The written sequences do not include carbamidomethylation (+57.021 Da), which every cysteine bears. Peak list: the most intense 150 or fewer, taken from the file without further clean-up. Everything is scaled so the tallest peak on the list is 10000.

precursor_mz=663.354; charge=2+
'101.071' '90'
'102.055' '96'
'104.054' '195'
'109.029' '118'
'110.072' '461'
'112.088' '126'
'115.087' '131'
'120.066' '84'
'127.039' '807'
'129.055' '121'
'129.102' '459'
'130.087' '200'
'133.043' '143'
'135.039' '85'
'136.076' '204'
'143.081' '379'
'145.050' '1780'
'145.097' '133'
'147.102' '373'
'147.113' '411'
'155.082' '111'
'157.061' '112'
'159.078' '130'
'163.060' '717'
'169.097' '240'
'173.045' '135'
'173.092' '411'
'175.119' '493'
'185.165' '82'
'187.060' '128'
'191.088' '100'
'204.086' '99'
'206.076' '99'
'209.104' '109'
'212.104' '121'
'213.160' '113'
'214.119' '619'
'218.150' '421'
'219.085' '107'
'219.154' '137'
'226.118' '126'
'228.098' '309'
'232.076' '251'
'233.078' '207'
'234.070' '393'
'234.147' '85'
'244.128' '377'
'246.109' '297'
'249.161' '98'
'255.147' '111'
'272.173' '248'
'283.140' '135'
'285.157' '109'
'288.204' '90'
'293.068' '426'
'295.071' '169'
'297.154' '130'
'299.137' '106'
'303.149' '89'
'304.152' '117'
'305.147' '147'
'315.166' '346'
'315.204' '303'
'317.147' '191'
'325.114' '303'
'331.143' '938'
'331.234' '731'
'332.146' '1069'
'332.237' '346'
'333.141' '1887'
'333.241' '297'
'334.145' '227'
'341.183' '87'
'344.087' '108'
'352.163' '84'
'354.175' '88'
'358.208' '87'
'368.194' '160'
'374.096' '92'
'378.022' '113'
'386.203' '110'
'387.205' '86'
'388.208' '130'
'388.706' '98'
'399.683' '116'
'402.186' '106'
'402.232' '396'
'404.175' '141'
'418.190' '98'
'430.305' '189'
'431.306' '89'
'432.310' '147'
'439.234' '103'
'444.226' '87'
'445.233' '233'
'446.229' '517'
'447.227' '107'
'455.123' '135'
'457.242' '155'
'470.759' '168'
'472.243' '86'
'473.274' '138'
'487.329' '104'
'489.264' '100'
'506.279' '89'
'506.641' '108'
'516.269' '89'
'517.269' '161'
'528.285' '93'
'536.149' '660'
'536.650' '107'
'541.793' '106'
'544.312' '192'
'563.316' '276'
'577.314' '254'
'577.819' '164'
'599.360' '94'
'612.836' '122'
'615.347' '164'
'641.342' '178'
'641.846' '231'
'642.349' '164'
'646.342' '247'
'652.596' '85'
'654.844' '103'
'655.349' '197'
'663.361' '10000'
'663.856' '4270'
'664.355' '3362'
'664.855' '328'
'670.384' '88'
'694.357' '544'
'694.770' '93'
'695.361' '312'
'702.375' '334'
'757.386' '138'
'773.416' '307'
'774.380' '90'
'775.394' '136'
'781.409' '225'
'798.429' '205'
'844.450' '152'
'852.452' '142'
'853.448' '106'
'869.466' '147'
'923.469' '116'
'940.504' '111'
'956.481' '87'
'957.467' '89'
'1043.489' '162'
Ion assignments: 175.119 (y1), 173.092 (b2), 244.128 (b3), 315.166 (b4), 577.314 (y13++), 272.173 (y2), 781.409 (y8-NH3), 798.429 (y8), 470.759 (y10++), 577.819 (y13++ isotope), 368.194 (b5-H2O), 457.242 (b6), 869.466 (y9), 852.452 (y9-NH3), 145.097 (a2), 297.154 (b4-H2O), 226.118 (b3-H2O), 112.088 (imm. R-NH3), 612.836 (y14++), 923.469 (y10-NH3), 255.147 (y2-NH3), 155.082 (b2-H2O), 940.504 (y10), 386.203 (b5), 853.448 (y9-NH3 isotope), 541.793 (y12++), 439.234 (b6-H2O), 654.844 (prec-NH3++), 528.285 (b7), 101.071 (imm. Q), 506.279 (y11++), 670.384 (y6), 358.208 (a5)
Shortlist:
1. TAAAAAAGAQGGRPR	confident
Mods: none; Molecular formula: C53H92N22O18; Monoisotopic mass: 1324.6960 Da; Matched intensity: 11%; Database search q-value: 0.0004; Taxon: Chlamydomonas reinhardtii; Precursor neutral mass: 1324.693 Da; Residues the ladder does not order: G8-A9, Q10-R13

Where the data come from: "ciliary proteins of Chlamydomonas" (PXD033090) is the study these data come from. Sample from Chlamydomonas reinhardtii. Recorded for this sample: strain: 21gr (CC-1690, mt+); genotype: wild type; material: cilia. Protease: trypsin. Instrument = Q Exactive HF; fragmentation = HCD.